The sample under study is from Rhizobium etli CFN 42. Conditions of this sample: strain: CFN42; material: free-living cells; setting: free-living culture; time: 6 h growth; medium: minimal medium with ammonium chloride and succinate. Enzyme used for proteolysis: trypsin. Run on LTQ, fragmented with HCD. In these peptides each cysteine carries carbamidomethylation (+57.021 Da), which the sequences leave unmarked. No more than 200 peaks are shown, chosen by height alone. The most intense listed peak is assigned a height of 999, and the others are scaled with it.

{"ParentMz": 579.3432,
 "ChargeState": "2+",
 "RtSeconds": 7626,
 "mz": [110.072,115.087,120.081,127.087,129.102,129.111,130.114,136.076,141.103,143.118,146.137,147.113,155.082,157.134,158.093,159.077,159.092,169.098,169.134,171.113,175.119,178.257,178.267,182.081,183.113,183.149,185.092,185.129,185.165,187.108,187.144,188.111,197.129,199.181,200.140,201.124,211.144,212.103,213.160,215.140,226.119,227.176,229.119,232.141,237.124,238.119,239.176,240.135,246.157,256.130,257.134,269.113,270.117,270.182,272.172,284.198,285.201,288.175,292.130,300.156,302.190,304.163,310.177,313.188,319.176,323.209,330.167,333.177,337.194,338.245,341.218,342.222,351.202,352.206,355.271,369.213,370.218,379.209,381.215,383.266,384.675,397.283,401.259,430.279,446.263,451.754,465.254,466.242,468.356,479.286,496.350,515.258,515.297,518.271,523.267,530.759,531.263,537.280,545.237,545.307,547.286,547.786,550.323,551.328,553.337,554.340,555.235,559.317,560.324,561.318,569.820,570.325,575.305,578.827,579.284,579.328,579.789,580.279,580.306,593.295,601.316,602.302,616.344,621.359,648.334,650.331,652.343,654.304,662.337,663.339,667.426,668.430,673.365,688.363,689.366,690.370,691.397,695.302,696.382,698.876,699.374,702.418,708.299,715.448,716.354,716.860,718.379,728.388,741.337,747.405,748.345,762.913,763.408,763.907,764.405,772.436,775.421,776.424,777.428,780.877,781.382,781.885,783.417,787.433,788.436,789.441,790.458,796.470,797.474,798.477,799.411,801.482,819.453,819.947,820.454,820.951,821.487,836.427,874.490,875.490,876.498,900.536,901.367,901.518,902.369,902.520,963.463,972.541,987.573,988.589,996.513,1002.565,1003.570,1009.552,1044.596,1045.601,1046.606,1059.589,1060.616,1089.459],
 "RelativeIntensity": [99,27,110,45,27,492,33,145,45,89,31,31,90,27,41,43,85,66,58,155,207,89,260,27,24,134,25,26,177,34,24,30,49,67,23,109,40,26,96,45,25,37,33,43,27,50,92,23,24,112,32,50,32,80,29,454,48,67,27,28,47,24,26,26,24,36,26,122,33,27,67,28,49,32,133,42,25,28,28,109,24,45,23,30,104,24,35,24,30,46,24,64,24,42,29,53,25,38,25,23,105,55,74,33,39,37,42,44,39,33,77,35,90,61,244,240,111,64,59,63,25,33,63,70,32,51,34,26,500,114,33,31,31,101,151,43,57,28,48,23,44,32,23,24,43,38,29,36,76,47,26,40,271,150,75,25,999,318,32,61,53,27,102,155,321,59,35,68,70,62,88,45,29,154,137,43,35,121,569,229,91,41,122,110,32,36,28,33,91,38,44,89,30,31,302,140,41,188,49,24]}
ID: LGLVLSEIGEK
Conf.: 99%
Alternative assignments: none
Mods: none; Molecular formula: C52H92N12O17; Calculated monoisotopic mass: 1156.6703 Da; Error: +1.3 ppm; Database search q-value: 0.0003; From protein: Trigger factor (tig, Q2K952); Position in protein: 359-369; Organism: Rhizobium etli; Measured neutral mass: 1156.672 Da; Order not shown by the fragments: G9-E10
Matched peaks: 129.102 (y1-H2O); 143.118 (a2); 147.113 (y1); 171.113 (b2); 270.182 (internal GLV); 284.198 (b3); 285.201 (b3 isotope); 300.156 (internal EIG); 330.167 (internal LSE); 333.177 (y3); 355.271 (a4); 379.209 (y7-H2O++); 383.266 (b4); 446.263 (y4); 468.356 (a5); 496.350 (b5); 575.305 (y5); 662.337 (y6); 663.339 (y6 isotope); 775.421 (y7); 776.424 (y7 isotope); 777.428 (y7 2nd isotope); 874.490 (y8); 875.490 (y8 isotope); 876.498 (y8 2nd isotope); 987.573 (y9); 1044.596 (y10); 1045.601 (y10 isotope); 1046.606 (y10 2nd isotope)